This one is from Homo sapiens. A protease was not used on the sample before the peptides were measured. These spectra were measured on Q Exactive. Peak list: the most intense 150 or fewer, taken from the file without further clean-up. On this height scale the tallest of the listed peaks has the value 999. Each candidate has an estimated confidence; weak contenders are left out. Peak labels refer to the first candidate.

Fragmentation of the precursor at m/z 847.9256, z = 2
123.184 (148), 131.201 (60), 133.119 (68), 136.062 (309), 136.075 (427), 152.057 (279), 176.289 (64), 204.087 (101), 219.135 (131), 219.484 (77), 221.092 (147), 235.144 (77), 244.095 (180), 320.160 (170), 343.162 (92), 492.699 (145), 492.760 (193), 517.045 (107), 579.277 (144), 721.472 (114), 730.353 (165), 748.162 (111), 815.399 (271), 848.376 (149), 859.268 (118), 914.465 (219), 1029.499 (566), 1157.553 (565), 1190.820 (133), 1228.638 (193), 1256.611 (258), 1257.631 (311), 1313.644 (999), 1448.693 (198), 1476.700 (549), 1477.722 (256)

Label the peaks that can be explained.
y2 (219.135) | b7 (815.399) | b8 (914.465) | b9 (1029.499) | b10 (1157.553) | b10²⁺ (579.277) | b11 (1256.611) | b12 (1313.644) | b13 (1476.700) | b13-NH3²⁺ (730.353) | int. GY (221.092) | int. DQ (244.095) | int. VGY (320.160) | int. QVD (343.162) | immonium Y (136.075)

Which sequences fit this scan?
SRSELNQVDQVGYVT
Probability: 0.99
Other possibilities: none in contention

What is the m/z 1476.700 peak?
m/z 1476.700 corresponds to b13, i.e. the first 13 residues (SRSELNQVDQVGY), charge 1+.

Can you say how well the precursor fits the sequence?
The calculated m/z comes out at 847.9208, for an error of +5.6 ppm.

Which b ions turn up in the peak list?
b7, b8, b9, b10, b11, b12 and b13.